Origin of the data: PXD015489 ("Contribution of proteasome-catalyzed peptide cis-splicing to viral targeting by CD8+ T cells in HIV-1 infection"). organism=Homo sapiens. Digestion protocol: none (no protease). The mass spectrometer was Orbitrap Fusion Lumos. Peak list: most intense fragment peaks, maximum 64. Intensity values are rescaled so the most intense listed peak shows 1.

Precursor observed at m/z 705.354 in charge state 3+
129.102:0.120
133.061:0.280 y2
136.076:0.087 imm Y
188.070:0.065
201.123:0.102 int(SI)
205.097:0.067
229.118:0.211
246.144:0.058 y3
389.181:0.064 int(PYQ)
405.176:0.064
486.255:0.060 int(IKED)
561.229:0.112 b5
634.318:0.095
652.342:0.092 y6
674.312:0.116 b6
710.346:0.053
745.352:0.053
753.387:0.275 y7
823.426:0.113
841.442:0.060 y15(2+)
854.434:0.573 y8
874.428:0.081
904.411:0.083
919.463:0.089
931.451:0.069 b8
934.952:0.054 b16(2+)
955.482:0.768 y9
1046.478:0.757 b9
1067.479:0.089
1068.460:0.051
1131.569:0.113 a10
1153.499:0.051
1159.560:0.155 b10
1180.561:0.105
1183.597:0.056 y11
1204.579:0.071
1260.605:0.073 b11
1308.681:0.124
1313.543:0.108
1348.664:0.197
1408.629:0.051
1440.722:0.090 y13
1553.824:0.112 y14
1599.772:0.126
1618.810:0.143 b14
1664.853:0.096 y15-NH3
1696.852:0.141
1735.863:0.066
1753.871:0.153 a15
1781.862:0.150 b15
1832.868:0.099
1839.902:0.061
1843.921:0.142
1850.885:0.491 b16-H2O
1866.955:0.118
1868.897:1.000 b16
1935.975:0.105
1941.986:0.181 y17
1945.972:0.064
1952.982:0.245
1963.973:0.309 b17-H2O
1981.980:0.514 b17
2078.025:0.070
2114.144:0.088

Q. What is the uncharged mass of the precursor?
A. 2113.040 Da, obtained as 3 × (m/z − 1.00728).

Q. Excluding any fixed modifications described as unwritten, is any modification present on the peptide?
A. Modifications to report: none.

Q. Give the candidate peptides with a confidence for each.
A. DGPYQIKEDITTTRYSIGG 99%
Probable second peptide in the scan: VEIYDVNKNEW, charge 2, m/z 704.84; its peaks: 205.097 is y1; 229.118 is b2; 904.411 is y7; 1067.479 is y8; 1180.561 is y9; 1204.579 is b10